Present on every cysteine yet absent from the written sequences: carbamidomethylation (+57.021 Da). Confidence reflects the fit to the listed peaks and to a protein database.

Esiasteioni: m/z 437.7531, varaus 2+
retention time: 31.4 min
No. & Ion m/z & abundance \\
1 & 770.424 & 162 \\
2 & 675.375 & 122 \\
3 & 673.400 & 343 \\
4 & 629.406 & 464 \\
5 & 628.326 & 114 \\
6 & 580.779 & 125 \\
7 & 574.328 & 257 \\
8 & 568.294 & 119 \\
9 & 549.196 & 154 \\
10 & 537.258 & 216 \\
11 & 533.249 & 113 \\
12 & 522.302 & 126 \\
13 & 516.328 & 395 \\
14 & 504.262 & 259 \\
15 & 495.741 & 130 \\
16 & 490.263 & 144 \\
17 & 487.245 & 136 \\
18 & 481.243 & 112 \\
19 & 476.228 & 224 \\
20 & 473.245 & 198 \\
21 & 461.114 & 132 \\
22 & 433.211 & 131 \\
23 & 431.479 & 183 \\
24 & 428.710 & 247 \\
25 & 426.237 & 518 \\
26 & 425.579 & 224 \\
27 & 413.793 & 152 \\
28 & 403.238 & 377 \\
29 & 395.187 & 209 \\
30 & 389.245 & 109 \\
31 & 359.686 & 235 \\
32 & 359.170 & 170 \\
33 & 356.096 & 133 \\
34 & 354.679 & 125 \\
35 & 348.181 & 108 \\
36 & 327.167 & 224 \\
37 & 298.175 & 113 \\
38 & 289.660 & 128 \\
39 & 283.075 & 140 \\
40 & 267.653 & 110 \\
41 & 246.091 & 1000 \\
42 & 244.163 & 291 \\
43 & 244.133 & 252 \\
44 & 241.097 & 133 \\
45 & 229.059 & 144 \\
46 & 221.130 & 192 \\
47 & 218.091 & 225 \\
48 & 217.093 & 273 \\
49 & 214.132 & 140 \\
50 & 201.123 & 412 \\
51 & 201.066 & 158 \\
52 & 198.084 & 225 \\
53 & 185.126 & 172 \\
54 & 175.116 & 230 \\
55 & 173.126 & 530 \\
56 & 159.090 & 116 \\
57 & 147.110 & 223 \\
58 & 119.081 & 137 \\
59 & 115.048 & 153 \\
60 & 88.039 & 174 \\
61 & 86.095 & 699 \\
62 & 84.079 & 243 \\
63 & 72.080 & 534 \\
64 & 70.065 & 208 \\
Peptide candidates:
  NMILGK[Carbamyl]R (90%)
Mods: carbamylation on K6 | Elemental formula: C36H67N13O10S | Theoretical neutral mass: 873.4855 Da | Cleavages seen: 4 of 6 | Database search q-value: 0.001 | Residues whose order the peaks leave open: N1-M2, G5-K6
Annotation: 175.116 y(1)+ | 403.238 y(3)+ | 516.328 y(4)+ | 629.406 y(5)+ | 246.091 b(2)+ | 359.170 b(3)+ | 229.059 b(2)-NH3+ | 218.091 a(2)+ | 86.095 immonium L/I

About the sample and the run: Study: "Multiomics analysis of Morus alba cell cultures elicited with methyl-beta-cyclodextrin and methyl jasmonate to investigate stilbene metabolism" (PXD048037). The sample was prepared from Morus alba. Conditions of this sample: material: suspension culture cells; extract: total protein, phenol extraction, tryptic digest. Digest: trypsin. Mass spectrometer: 6550 iFunnel Q-TOF LC/MS. Fragmentation method: CID.